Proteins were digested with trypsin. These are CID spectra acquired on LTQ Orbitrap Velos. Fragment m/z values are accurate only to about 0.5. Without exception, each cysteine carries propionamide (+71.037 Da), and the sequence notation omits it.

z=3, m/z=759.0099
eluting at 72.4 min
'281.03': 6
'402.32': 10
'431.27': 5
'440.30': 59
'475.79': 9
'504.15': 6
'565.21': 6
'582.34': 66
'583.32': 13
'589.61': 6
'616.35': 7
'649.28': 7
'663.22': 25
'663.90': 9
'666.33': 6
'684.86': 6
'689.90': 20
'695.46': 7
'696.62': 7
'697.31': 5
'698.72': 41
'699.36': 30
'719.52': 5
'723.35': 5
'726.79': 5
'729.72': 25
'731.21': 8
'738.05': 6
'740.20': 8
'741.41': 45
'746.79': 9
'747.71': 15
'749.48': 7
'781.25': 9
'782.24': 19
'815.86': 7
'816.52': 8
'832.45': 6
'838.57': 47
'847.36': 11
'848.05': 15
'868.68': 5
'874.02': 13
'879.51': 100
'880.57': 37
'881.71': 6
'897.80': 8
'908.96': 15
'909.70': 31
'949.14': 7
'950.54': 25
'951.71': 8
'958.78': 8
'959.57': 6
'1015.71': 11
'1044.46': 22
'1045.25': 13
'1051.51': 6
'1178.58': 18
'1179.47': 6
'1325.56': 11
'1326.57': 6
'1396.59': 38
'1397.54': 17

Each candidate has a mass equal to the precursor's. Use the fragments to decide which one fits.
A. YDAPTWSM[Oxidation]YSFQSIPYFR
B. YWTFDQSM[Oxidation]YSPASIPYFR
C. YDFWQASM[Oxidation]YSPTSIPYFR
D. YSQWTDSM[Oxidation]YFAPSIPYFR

Chosen: D (YSQWTDSM[Oxidation]YFAPSIPYFR). Number of matched b and y ions: 3 for A, 6 for B, 6 for C and 17 for D.

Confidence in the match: confident, 99%
Marked peaks: y4 (582.34), y5 (695.46), y7 (879.51), y7++ (440.30), y8 (950.54), y8++ (475.79), y15++ (949.14), b5 (666.33), b6 (781.25), b9 (1178.58), b10 (1325.56), b10++ (663.22), b11 (1396.59), b11++ (698.72), b14++ (847.36), b5-NH3 (649.28), b11-H2O++ (689.90), b14-H2O++ (838.57), b12++ or y12++ (747.71), y4 isotope (583.32), y7 isotope (880.57), y8 isotope (951.71), b9 isotope (1179.47), b10 isotope (1326.57), b11 isotope (1397.54)